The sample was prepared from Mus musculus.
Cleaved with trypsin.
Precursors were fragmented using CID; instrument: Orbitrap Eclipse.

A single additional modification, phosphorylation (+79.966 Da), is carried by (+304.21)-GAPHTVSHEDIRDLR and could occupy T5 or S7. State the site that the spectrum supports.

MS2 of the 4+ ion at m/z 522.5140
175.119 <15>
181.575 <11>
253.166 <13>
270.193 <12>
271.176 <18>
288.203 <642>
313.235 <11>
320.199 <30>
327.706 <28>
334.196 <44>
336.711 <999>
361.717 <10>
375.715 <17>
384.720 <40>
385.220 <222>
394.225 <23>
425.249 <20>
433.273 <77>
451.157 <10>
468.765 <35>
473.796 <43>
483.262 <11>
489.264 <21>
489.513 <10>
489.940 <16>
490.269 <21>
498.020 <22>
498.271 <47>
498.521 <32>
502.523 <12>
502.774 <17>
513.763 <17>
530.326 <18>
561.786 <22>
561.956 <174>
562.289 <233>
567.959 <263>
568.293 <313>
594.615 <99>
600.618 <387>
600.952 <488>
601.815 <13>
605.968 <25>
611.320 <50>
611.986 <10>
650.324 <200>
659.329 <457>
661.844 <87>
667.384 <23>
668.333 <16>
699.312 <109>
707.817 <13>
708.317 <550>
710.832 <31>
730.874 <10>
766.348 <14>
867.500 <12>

Fits S7, not T5: b5(2+) at 384.720 and b6 at 867.500. The modification resides on S7; written in full, (+304.21)-GAPHTVS(+79.97)HEDIRDLR.

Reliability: 0.99
Fragment annotation: y1 at 175.119; y2-H2O at 270.193; y2-NH3 at 271.176; y2 at 288.203; y5-H2O(2+) at 327.706; b4(2+) at 334.196; y5(2+) at 336.711; b5-H2O(2+) at 375.715; b5(2+) at 384.720; y3-H2O at 385.220; y6(2+) at 394.225; b6-H2O(2+) at 425.249; b2 at 433.273; b7-H3PO4(2+) at 468.765; p-H3PO4(4+) at 498.020; p-H3PO4(4+) M+1 at 498.271; p-H3PO4(4+) M+2 at 498.521; b3 at 530.326; y9-H3PO4(2+) at 561.786; b13(3+) at 600.618; b13(3+) M+1 at 600.952; b9-H3PO4(2+) at 601.815; y10-H3PO4(2+) at 611.320; b10-H3PO4(2+) at 659.329; y11-H3PO4(2+) at 661.844; b4 at 667.384; b10-H2O(2+) at 699.312; b10(2+) at 708.317; y11(2+) at 710.832; b6 at 867.500